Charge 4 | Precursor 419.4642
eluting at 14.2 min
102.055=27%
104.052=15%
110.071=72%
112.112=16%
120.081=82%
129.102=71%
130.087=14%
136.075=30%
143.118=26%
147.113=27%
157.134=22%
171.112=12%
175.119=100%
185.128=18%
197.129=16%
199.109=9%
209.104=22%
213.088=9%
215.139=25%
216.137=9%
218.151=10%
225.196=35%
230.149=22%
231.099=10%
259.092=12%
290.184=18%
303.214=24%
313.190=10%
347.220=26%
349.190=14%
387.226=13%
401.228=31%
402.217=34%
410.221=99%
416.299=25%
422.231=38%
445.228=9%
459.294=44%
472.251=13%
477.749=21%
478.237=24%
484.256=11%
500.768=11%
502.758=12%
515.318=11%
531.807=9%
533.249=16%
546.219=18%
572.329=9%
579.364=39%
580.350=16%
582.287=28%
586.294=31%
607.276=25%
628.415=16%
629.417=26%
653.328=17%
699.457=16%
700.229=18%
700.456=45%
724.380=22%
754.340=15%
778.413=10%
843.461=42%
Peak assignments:
* 147.113 = y1 +K
* 459.294 = y4 +PSK
* 230.149 = y4++
* 778.413 = y7 +GFD
* 502.758 = y9++ +PE
* 478.237 = y13+++
* 129.102 = y1-H2O
* 130.087 = y1-NH3
* 445.228 = y8-H2O++
* 582.287 = b5-H2O
* 653.328 = b6-H2O
* 102.055 = a1
* 215.139 = a2
* 546.219 = internal PEGFD
* 120.081 = imm(F)
Likeliest peptide: ELNKDAPEGFDPSKK (confidence 0.90)
Mods: none | Formula: C73H115N19O26 | Precursor error: +1.0 ppm | Source protein: Outer membrane chaperone Skp (OmpH) (Amuc_0405, B2UND1) | Location: 183-197 | Taxon: Akkermansia muciniphila | Residues whose order the peaks leave open: E1-L2, N3-A6, P7-E8, G9-D11, P12-K14

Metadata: Derived from Akkermansia muciniphila ATCC BAA-835. The sample: strain: MucT (ATCC BAA-835); material: cells; medium: basal medium; treatment: vehicle control; time: 12 h. Proteins were proteolysed with trypsin. Instrument and fragmentation method: Orbitrap Exploris 480, HCD.